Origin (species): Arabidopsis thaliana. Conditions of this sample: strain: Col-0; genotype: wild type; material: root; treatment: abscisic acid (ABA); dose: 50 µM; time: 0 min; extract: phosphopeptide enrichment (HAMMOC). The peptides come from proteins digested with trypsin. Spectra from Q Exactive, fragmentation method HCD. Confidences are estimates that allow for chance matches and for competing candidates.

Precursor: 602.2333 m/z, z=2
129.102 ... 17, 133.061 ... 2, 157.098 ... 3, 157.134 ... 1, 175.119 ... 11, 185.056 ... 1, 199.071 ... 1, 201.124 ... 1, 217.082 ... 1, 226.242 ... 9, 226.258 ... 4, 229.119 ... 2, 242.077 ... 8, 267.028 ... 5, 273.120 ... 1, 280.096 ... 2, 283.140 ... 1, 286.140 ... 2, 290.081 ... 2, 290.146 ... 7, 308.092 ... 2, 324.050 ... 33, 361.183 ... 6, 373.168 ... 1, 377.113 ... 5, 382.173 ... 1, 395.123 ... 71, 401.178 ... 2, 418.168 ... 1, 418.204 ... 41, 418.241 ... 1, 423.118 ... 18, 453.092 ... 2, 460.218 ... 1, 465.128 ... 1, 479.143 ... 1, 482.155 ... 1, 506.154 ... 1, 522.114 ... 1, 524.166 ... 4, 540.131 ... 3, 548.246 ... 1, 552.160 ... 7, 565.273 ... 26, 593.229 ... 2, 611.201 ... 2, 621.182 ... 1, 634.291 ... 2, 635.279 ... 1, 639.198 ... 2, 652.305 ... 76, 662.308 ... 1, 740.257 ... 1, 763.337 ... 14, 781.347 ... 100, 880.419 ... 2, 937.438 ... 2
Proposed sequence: DC(+47.98)GVESFGADR [fairly confident, 90%]
Chemical formula: C46H70N14O22S
Monoisotopic mass: 1202.4510 Da
Mass error: +0.9 ppm
Share of listed intensity explained: 90%
Backbone bonds with an ion: 9 of 10
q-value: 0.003
Order taken from the database: D1-C2
Annotation:
129.102 ... 17 = GV-CO internal, 133.061 ... 2 = ?, 157.098 ... 3 = GV internal, 157.134 ... 1 = ?, 175.119 ... 11 = y1, 185.056 ... 1 = ?, 199.071 ... 1 = ES-H2O internal, 201.124 ... 1 = VE-CO internal, 217.082 ... 1 = ES internal, 226.242 ... 9 = ?, 226.258 ... 4 = ?, 229.119 ... 2 = VE internal, 242.077 ... 8 = ?, 267.028 ... 5 = b2, 273.120 ... 1 = y2-NH3, 280.096 ... 2 = ?, 283.140 ... 1 = y5++, 286.140 ... 2 = GVE internal, 290.081 ... 2 = ?, 290.146 ... 7 = y2, 308.092 ... 2 = C(+47.98)GV internal, 324.050 ... 33 = b3, 361.183 ... 6 = y3, 373.168 ... 1 = ?, 377.113 ... 5 = ?, 382.173 ... 1 = y7-H2O++, 395.123 ... 71 = a4, 401.178 ... 2 = y4-NH3, 418.168 ... 1 = ?, 418.204 ... 41 = y4, 418.241 ... 1 = ?, 423.118 ... 18 = b4, 453.092 ... 2 = ?, 460.218 ... 1 = y9-H2O++, 465.128 ... 1 = ?, 479.143 ... 1 = ?, 482.155 ... 1 = ?, 506.154 ... 1 = ?, 522.114 ... 1 = ?, 524.166 ... 4 = a5, 540.131 ... 3 = ?, 548.246 ... 1 = y5-NH3, 552.160 ... 7 = b5, 565.273 ... 26 = y5, 593.229 ... 2 = precursor-H2O++, 611.201 ... 2 = a6, 621.182 ... 1 = b6-H2O, 634.291 ... 2 = y6-H2O, 635.279 ... 1 = y6-NH3, 639.198 ... 2 = b6, 652.305 ... 76 = y6, 662.308 ... 1 = ?, 740.257 ... 1 = ?, 763.337 ... 14 = y7-H2O, 781.347 ... 100 = y7, 880.419 ... 2 = y8, 937.438 ... 2 = y9